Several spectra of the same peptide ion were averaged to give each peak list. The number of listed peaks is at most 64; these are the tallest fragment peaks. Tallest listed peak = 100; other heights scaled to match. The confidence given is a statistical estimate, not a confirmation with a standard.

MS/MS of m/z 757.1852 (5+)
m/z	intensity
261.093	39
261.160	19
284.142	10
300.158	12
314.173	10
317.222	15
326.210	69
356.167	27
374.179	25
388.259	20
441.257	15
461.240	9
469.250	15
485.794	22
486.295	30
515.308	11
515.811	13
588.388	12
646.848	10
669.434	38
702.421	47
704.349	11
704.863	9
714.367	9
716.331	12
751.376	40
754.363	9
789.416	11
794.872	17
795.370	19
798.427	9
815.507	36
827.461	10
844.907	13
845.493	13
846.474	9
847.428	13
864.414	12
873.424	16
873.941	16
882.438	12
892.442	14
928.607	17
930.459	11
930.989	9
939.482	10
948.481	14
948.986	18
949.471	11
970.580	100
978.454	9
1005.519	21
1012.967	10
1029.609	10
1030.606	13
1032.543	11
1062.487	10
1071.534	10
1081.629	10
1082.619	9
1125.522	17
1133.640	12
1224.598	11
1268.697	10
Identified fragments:
- 864.414: y(7)
- 716.331: y(12)++
- 795.370: y(14)++ +SA
- 844.907: y(15)++ +V
- 314.173: b(3) +VVD
- 892.442: y(16)-H2O++
- 1071.534: y(19)-NH3++
Peptide candidates:
1. VVDALVTNFHLPESTLIMLVSAFAGYQ[Deamidated]HTMNAYK (confidence 25%)
2. VVDALVTNFHLPESTLIMLVSAFAGYQHTMN[Deamidated]AYK (confidence 20%)
3. VVDALVTN[Deamidated]FHLPESTLIMLVSAFAGYQHTMNAYK (confidence 15%)
4. another sequence or form (confidence 40%)
The fragments leave the site open.

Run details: Taxon: Escherichia coli. These are HCD spectra.